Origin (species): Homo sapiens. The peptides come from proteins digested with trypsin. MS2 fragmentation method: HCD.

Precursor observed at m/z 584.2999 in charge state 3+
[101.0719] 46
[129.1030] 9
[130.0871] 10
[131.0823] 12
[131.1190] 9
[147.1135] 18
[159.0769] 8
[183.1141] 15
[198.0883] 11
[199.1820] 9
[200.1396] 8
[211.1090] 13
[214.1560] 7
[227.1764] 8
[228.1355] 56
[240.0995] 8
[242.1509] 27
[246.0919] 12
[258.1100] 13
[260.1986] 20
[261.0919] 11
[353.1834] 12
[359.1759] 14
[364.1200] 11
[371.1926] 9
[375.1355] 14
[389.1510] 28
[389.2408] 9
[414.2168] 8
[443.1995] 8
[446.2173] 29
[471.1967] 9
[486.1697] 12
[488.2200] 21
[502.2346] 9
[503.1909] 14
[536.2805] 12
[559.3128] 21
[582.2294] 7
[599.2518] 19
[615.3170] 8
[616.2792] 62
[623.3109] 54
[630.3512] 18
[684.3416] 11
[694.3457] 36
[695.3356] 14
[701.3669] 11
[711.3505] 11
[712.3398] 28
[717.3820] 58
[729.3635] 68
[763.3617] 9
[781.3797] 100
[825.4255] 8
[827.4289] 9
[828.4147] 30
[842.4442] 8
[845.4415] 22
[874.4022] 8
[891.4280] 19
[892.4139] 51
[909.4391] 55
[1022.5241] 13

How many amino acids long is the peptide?
The peptide is 15 residues long.

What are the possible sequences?
LNMEQLLQSASM[Oxidation]ELK, 0.99

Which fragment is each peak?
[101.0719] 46 immonium Q
[129.1030] 9 y1-H2O
[130.0871] 10 y1-NH3
[131.0823] 12 int SA-CO
[131.1190] 9 unassigned
[147.1135] 18 y1
[159.0769] 8 int SA
[183.1141] 15 unassigned
[198.0883] 11 unassigned
[199.1820] 9 int LL-CO
[200.1396] 8 a2
[211.1090] 13 b2-NH3
[214.1560] 7 int QL-CO
[227.1764] 8 int LL
[228.1355] 56 b2
[240.0995] 8 int EQ-H2O
[242.1509] 27 int QL
[246.0919] 12 int NM
[258.1100] 13 int EQ
[260.1986] 20 y2
[261.0919] 11 int ME
[353.1834] 12 int EQL-H2O
[359.1759] 14 b3
[364.1200] 11 int SM[Oxidation]E
[371.1926] 9 int EQL
[375.1355] 14 int NME
[389.1510] 28 int MEQ
[389.2408] 9 y3
[414.2168] 8 unassigned
[443.1995] 8 unassigned
[446.2173] 29 y8-H2O++
[471.1967] 9 b4-NH3
[486.1697] 12 unassigned
[488.2200] 21 b4
[502.2346] 9 int MEQL
[503.1909] 14 int NMEQ
[536.2805] 12 y4
[559.3128] 21 y5-CH4SO
[582.2294] 7 unassigned
[599.2518] 19 b5-NH3
[615.3170] 8 unassigned
[616.2792] 62 b5
[623.3109] 54 y5
[630.3512] 18 y6-CH4SO
[684.3416] 11 unassigned
[694.3457] 36 y6
[695.3356] 14 unassigned
[701.3669] 11 a6
[711.3505] 11 b6-H2O
[712.3398] 28 b6-NH3
[717.3820] 58 y7-CH4SO
[729.3635] 68 b6
[763.3617] 9 y7-H2O
[781.3797] 100 y7
[825.4255] 8 b7-NH3
[827.4289] 9 unassigned
[828.4147] 30 unassigned
[842.4442] 8 b7
[845.4415] 22 y8-CH4SO
[874.4022] 8 unassigned
[891.4280] 19 y8-H2O
[892.4139] 51 y8-NH3
[909.4391] 55 y8
[1022.5241] 13 y9

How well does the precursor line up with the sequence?
Theory gives m/z 584.2953; the error is then +7.9 ppm.

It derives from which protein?
Glypican-3 (GPC3, P51654), residues 87 to 101.